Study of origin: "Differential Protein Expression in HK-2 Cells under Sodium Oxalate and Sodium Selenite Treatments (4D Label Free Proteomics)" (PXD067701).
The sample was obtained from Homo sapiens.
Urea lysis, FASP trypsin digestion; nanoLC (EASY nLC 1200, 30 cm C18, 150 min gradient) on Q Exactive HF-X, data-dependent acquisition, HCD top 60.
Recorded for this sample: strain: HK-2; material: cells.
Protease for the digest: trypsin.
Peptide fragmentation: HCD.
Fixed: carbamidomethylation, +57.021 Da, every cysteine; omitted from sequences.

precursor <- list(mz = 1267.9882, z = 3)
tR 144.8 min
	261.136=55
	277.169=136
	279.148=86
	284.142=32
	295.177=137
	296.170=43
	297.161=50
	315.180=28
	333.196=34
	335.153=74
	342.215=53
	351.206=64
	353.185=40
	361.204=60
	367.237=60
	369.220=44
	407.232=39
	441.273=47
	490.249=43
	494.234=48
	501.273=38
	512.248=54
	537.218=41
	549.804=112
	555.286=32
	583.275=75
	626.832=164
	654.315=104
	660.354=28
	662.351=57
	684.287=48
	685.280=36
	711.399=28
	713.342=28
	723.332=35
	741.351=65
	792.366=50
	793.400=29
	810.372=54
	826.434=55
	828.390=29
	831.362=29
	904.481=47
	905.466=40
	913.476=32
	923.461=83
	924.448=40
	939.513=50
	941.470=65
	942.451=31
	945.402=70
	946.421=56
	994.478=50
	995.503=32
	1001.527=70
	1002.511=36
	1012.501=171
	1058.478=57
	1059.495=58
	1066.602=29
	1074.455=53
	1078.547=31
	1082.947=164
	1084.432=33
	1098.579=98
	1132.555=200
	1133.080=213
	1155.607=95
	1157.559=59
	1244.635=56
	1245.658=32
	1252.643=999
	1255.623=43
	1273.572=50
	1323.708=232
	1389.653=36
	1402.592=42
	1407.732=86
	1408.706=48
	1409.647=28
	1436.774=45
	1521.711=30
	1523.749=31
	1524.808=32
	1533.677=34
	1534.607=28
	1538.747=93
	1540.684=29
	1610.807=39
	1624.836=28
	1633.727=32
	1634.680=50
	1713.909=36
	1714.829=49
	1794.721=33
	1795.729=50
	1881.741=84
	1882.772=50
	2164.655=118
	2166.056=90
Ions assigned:
* 361.204 = y2
* 490.249 = y3
* 501.273 = y8²⁺
* 549.804 = y9²⁺
* 583.275 = internal-PPTSEA
* 626.832 = y11²⁺
* 660.354 = y5
* 662.351 = y12²⁺
* 711.399 = b7
* 826.434 = b8
* 904.481 = y7
* 939.513 = b9
* 941.470 = y18²⁺
* 1001.527 = y8
* 1098.579 = y9
* 1132.555 = y22²⁺
* 1155.607 = y10
* 1244.635 = b12
* 1252.643 = y11
* 1323.708 = y12
* 1407.732 = b13
* 1436.774 = y13
* 1521.711 = b14-NH3
* 1538.747 = b14
* 1610.807 = y15
* 1714.829 = b16-H2O
Suggested sequence: LGQDALLDLSFAYMPPTSEAASSLAPGPPPFGLEWR [99%]
PTMs: none | Elemental formula: C175H261N41O52S | Intensity explained: 42% | Backbone bonds with an ion: 18 of 35 | Protein: Tapasin (TAPBP, O15533) | Location: 172-207 | Species: Homo sapiens | Observed mass: 3800.943 Da